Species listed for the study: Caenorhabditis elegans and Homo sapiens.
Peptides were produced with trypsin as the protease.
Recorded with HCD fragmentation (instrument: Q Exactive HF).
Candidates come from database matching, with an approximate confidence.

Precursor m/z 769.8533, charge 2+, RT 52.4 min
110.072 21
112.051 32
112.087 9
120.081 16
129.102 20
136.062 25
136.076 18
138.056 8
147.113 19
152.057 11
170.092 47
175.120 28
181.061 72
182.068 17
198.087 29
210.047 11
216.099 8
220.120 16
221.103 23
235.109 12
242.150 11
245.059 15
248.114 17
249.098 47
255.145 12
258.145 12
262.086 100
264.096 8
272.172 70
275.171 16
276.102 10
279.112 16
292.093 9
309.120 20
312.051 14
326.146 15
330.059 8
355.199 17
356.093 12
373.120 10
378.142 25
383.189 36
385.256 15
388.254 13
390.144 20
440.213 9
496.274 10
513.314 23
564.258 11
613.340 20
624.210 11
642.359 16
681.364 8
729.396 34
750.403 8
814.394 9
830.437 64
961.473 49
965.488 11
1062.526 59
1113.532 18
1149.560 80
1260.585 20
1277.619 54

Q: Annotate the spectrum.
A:
175.120: y1 +R
272.172: y2 +P
385.256: y3 +L
513.314: y4 +Q
642.359: y5 +E
729.396: y6 +S
830.437: y7 +T
961.473: y8 +M
1062.526: y9 +T
1149.560: y10 +S
1277.619: y11 +Q
262.086: b2 +NM[Oxidation]
390.144: b3 +Q
255.145: y2-NH3
1260.585: y11-NH3
198.087: b2-CH4SO
245.059: b2-NH3
326.146: b3-CH4SO
373.120: b3-NH3
216.099: internal QS
242.150: internal QL
276.102: internal M[Oxidation]Q
112.087: imm(R-NH3)

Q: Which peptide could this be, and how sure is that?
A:
- NM[Oxidation]QSTMTSEQLPR - 99%

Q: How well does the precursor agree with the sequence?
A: Calculation gives m/z 769.8505, hence an error of +3.6 ppm.

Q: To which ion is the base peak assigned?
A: At m/z 262.086: b2, corresponding to the first 2 residues (NM), charge 1+.